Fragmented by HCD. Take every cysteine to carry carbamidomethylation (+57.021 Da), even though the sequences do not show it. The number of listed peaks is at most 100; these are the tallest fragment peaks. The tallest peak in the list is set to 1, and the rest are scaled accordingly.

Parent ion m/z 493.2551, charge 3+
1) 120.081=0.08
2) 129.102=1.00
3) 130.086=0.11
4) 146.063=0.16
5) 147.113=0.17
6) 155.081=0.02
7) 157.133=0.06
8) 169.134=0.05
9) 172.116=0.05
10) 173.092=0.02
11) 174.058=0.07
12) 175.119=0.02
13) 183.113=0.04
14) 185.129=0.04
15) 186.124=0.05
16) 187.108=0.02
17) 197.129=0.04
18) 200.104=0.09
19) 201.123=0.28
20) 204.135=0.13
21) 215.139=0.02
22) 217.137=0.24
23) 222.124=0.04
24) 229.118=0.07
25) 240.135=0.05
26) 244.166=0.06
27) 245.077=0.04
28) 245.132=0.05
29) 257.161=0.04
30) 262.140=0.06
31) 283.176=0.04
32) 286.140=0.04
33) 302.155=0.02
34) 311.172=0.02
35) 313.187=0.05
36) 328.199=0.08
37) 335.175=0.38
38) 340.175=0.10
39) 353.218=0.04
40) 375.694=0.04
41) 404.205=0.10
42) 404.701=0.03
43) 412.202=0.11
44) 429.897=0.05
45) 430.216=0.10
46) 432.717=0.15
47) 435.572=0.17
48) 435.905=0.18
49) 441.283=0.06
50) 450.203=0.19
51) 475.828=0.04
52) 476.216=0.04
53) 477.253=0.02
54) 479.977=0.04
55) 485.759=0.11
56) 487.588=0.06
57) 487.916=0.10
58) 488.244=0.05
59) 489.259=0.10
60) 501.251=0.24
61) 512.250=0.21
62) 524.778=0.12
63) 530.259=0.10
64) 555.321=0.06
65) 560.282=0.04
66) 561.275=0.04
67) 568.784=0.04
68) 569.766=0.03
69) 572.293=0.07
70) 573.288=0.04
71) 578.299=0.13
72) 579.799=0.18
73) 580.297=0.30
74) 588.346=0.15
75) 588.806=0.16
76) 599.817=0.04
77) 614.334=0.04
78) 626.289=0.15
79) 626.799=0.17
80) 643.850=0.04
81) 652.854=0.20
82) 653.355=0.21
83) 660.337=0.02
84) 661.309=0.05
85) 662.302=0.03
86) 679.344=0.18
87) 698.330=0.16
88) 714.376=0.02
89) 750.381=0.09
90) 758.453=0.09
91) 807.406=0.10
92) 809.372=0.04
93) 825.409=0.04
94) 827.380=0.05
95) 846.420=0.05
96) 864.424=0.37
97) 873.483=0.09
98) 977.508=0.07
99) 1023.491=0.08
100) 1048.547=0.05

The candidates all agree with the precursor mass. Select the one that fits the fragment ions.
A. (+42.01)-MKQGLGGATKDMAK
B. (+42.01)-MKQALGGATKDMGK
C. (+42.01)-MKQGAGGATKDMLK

Answer B: (+42.01)-MKQALGGATKDMGK.

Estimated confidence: very strong, 99%
What each peak is:
| m/z | ion |
|---|---|
| 129.10 | y1-H2O |
| 335.18 | y3 |
| 864.42 | y9 |
| 580.30 | y12-NH3 2+ |
| 501.25 | b4 |
| 653.36 | y13 2+ M+1 |
| 652.85 | y13 2+ |
| 450.20 | y4 |
| 679.34 | y6 |
| 579.80 | y12-H2O 2+ |
| 435.91 | y13 3+ M+1 |
| 435.57 | y13 3+ |
| 147.11 | y1 |
| 146.06 | a1 |
| 588.81 | y12 2+ |
| 432.72 | y9 2+ |
| 578.30 | y5 |
| 204.14 | y2 |
| 524.78 | y11 2+ |
| 412.20 | b3-H2O |
| 130.09 | y1-NH3 |
| 404.21 | y8 2+ |
| 489.26 | y10 2+ |
| 807.41 | y8 |
| 430.22 | b3 |
| 340.18 | y6 2+ |
| 750.38 | y7 |
| 200.10 | int(QA) |
| 328.20 | int(KQA) |
| 174.06 | b1 |
| 977.51 | y10 |
| 572.29 | b11 2+ |
| 157.13 | int(AL-CO) |
| 441.28 | int(KQAL) |
| 186.12 | y2-H2O |
| 1048.55 | y11 |
| 846.42 | y9-H2O |
| 313.19 | int(QAL) |
| 375.69 | y7 2+ |
| 560.28 | y5-H2O |
| 643.85 | y13-H2O 2+ |
| 561.28 | y5-NH3 |
| 614.33 | b5 |
| 257.16 | int(KQ) |
| 185.13 | int(AL) |
| 476.22 | int(TKDM) |
| 173.09 | int(AT) |
| 187.11 | y2-NH3 |
| 155.08 | int(AT-H2O) |
| 302.16 | b2 |